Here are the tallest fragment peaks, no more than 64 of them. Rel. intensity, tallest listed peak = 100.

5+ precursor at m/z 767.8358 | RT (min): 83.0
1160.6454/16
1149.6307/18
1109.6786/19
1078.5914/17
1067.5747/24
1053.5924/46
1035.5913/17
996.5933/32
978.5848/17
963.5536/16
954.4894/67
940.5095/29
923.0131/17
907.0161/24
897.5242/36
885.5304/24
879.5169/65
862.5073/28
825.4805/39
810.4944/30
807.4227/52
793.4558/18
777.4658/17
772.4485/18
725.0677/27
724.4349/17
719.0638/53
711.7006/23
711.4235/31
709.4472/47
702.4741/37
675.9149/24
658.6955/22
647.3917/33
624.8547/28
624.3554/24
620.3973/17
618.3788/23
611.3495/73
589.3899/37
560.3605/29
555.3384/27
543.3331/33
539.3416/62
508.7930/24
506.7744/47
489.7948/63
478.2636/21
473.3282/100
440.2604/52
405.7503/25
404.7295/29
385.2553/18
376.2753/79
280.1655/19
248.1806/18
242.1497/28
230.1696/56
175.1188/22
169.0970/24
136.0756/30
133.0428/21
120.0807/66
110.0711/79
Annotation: 376.2753: y1, 539.3416: y2, 709.4472: y4, 618.3788: b3, 923.0131: b14++, 725.0677: b17+++, 1160.6454: b18++, 1078.5914: b17-NH3++, 242.1497: int. LAG, 110.0711: immonium H, 120.0807: immonium F, 136.0756: immonium Y, 230.1696: whole tag
Candidate: [+229.1629]-IFQWQNIHLAGGLHQLSFPLSVEPALGIYK[+229.1629] (uncertain)
Measured neutral mass: 3834.143 Da

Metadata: In terms of species, the sample is from Mus musculus. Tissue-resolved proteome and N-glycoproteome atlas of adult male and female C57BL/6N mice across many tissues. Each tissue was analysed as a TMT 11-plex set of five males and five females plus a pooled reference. Proteins were subjected to digestion with trypsin. Instrument: Orbitrap Exploris 240, HCD.